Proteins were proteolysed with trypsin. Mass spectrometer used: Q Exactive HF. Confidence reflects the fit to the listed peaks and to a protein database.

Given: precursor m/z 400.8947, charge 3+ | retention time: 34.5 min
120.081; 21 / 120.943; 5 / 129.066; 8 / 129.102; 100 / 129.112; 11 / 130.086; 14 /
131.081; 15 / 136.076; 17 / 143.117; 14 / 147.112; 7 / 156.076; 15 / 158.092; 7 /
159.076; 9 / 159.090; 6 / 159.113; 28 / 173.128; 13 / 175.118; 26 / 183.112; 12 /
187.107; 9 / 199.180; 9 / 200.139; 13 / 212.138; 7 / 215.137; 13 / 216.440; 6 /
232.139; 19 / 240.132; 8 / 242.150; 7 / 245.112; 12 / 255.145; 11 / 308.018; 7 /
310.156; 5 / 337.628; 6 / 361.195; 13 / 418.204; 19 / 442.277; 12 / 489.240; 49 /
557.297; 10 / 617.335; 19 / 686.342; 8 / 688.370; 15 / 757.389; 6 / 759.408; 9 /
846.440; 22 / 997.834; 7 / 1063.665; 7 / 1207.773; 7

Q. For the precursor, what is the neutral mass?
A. Subtract 1.00728 from the m/z and multiply the result by 3: 1199.662 Da.

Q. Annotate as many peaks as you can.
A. 175.118 = y1 +R; 232.139 = y2 +G; 418.204 = y4 +GE; 489.240 = y5 +A; 617.335 = y6 +K; 688.370 = y7 +A; 759.408 = y8 +A; 846.440 = y9 +S; 129.066 = b2 +AG; 242.150 = b3 +I; 158.092 = y1-NH3; 129.112 = Imm-R

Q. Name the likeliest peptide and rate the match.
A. AGIISAAKAGEGR (high)

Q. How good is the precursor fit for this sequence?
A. The calculated m/z is 400.8947, so the error is 0.0 ppm.

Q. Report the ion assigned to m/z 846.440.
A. m/z 846.440 is assigned as y9, that is, the last 9 residues (SAAKAGEGR), charge 1+.